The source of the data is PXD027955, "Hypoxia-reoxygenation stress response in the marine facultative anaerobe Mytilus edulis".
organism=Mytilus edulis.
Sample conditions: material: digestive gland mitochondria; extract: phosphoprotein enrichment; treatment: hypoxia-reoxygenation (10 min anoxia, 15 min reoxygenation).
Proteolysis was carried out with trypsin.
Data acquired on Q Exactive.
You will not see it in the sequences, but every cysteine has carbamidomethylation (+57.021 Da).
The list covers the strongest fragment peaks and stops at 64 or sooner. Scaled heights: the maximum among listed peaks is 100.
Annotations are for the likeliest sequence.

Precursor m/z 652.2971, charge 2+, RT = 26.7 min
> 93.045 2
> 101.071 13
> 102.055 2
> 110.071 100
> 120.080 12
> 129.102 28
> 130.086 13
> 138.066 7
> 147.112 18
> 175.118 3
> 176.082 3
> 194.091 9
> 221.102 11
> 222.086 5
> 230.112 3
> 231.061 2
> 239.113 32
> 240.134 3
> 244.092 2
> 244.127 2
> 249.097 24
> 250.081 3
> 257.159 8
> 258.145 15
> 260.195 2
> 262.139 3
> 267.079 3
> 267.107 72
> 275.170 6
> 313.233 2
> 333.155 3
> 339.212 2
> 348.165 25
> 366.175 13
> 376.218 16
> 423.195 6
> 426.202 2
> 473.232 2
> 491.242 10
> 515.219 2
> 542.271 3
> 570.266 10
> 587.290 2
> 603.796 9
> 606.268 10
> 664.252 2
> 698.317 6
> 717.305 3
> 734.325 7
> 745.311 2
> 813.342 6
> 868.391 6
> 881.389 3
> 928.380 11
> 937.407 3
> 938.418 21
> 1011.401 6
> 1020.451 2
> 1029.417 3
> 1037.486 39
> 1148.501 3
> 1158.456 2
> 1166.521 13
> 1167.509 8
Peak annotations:
| m/z | ion |
|---|---|
| 147.112 | y1 +K |
| 275.170 | y2 +Q |
| 376.218 | y3 +T |
| 491.242 | y4 +D |
| 606.268 | y5 +D |
| 734.325 | y6 +Q |
| 881.389 | y7 +F |
| 938.418 | y8 +G |
| 1037.486 | y9 +V |
| 1166.521 | y10 +E |
| 267.107 | b2 +HE |
| 366.175 | b3 +V |
| 423.195 | b4 +G |
| 570.266 | b5 +F |
| 698.317 | b6 +Q |
| 813.342 | b7 +D |
| 928.380 | b8 +D |
| 1029.417 | b9 +T |
| 515.219 | b9++ |
| 129.102 | y1-H2O |
| 130.086 | y1-NH3 |
| 257.159 | y2-H2O |
| 258.145 | y2-NH3 |
| 473.232 | y4-H2O |
| 717.305 | y6-NH3 |
| 1020.451 | y9-NH3 |
| 1148.501 | y10-H2O |
| 249.097 | b2-H2O |
| 348.165 | b3-H2O |
| 1011.401 | b9-H2O |
| 239.113 | a2 |
| 542.271 | a5 |
| 230.112 | int. TQ |
| 231.061 | int. DD |
| 244.092 | int. QD |
| 333.155 | int. GFQ |
| 101.071 | imm. Q |
| 102.055 | imm. E |
| 110.071 | imm. H |
| 120.080 | imm. F |
First choice: HEVGFQDDTQK (0.99)
Calculated mass: 1302.5840 Da | Intensity explained: 85% | Cleavages seen: 10 of 10 | From protein: ERGIC1 (MEDL_16667, A0A8S3QZH7) | Position in protein: 95-105 | Precursor neutral mass: 1302.580 Da | Order not fixed by the main ion series: none